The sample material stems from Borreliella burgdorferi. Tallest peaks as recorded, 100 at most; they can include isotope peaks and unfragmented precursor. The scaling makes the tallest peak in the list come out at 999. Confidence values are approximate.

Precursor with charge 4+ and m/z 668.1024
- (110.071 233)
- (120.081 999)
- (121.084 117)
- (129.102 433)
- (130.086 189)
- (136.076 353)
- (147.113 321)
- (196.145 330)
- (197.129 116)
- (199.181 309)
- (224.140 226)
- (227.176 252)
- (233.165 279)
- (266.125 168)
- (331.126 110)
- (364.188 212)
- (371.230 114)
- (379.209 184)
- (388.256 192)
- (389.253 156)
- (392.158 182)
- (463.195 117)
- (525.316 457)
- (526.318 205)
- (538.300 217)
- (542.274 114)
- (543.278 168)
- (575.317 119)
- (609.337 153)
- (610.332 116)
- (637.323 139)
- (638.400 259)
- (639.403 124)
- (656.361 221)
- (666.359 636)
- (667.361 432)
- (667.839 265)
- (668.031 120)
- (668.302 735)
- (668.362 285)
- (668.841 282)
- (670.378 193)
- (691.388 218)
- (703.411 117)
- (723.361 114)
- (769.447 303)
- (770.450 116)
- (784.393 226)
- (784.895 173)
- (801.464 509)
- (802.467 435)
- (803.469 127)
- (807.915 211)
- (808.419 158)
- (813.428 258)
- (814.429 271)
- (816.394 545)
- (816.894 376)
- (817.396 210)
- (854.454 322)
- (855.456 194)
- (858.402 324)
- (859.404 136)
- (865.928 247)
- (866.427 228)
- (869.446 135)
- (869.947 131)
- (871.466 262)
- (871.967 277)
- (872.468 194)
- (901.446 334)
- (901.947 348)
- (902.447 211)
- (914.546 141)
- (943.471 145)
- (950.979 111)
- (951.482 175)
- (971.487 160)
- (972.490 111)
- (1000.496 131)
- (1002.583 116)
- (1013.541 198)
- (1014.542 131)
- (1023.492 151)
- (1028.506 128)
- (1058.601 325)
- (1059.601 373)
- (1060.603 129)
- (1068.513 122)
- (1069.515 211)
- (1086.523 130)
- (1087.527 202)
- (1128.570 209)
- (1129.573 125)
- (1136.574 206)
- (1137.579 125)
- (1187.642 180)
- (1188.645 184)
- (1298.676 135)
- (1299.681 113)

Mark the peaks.
y1 +K at 147.11, y3 +NK at 389.25, y5 +AD at 575.32, y6 +K at 703.41, y8 +YF at 1013.54, y9 +D at 1128.57, y11 +GL at 1298.68, y12(2+) +M[Oxidation] at 723.36, y14(2+) +GE at 816.39, y15(2+) +V at 865.93, y16(2+) +A at 901.45, y17(2+) +V at 950.98, b2 +IL at 227.18, b6 at 670.38, b7 +V at 769.45, y1-H2O at 129.10, y1-NH3 at 130.09, y14-CH4SO(2+) at 784.39, y16-CH4SO(2+) at 869.45, a2 at 199.18, internal-SEN at 331.13, imm. F at 120.08, imm. Y at 136.08, imm. F isotope at 121.08, b7 isotope at 770.45, y14-CH4SO(2+) isotope at 784.90, y14(2+) isotope at 816.89, y14(2+) 2nd isotope at 817.40, y15(2+) isotope at 866.43, y16-CH4SO(2+) isotope at 869.95, y16(2+) isotope at 901.95, y16(2+) 2nd isotope at 902.45, y17(2+) isotope at 951.48, y8 isotope at 1014.54, y9 isotope at 1129.57, y11 isotope at 1299.68

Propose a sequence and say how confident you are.
ILISENVVAVGEM[Oxidation]GLDYFKADNKK
Conf.: near certain, 99%

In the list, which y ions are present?
y1, y3, y5, y6, y8, y9, y11, y12, y14, y15, y16 and y17.